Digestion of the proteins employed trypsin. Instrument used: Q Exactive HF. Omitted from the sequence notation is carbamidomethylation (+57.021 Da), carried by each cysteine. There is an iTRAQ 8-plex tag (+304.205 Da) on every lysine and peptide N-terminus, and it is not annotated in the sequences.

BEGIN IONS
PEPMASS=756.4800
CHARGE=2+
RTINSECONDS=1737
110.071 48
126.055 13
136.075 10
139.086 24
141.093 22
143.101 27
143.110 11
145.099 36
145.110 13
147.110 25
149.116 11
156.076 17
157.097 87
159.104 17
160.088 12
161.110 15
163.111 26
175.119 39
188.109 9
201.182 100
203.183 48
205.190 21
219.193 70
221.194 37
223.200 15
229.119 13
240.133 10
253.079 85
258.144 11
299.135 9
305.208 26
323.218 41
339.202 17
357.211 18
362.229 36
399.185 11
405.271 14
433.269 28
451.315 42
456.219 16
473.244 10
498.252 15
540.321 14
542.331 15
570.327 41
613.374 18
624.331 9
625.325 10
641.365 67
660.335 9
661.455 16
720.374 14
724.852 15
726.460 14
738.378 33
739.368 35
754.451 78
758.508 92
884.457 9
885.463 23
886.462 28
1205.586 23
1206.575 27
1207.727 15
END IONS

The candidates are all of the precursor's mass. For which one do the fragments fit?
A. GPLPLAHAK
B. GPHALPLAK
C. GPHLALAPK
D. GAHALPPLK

It's D: GAHALPPLK.

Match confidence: confident, 99%
Annotation:
110.071	imm(H)
362.229	b1
405.271	a2
433.269	b2
451.315	y1
542.331	a3
570.327	b3
613.374	a4
641.365	b4
661.455	y3
754.451	b5
758.508	y4